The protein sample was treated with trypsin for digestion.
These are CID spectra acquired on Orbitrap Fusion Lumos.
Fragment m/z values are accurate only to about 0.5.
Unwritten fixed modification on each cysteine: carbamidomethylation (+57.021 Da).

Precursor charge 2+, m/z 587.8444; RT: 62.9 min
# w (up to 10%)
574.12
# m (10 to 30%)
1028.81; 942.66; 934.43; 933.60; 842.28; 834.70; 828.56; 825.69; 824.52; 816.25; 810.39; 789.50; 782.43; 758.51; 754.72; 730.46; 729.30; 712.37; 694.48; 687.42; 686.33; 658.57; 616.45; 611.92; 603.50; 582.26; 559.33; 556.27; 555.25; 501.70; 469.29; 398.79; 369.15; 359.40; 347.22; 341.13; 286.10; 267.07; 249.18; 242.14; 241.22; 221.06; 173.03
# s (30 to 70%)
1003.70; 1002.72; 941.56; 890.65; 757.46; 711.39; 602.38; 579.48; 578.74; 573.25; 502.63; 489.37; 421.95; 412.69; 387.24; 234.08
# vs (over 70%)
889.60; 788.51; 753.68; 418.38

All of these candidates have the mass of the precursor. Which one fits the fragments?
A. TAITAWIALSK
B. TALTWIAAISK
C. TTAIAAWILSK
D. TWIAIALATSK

B
b and y ion matches: 15 for A, 18 for B, 8 for C and 3 for D.

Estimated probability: 0.99
Fragment annotation:
| m/z | ion |
|---|---|
| 788.51 | y7 |
| 418.38 | y4 |
| 889.60 | y8 |
| 602.38 | y6 |
| 1002.72 | y9 |
| 941.56 | b9 |
| 489.37 | y5 |
| 757.46 | b7 |
| 1003.70 | y9 13C |
| 234.08 | y2 |
| 578.74 | precursor-H2O++ |
| 387.24 | b4 |
| 573.25 | b5 |
| 890.65 | y8 13C |
| 789.50 | y7 13C |
| 555.25 | b5-H2O |
| 686.33 | b6 |
| 942.66 | b9 13C |
| 758.51 | b7 13C |
| 603.50 | y6 13C |
| 286.10 | b3 |
| 369.15 | b4-H2O |
| 347.22 | y3 |
| 810.39 | b8-H2O |
| 173.03 | b2 |
| 828.56 | b8 |
| 574.12 | b5 13C |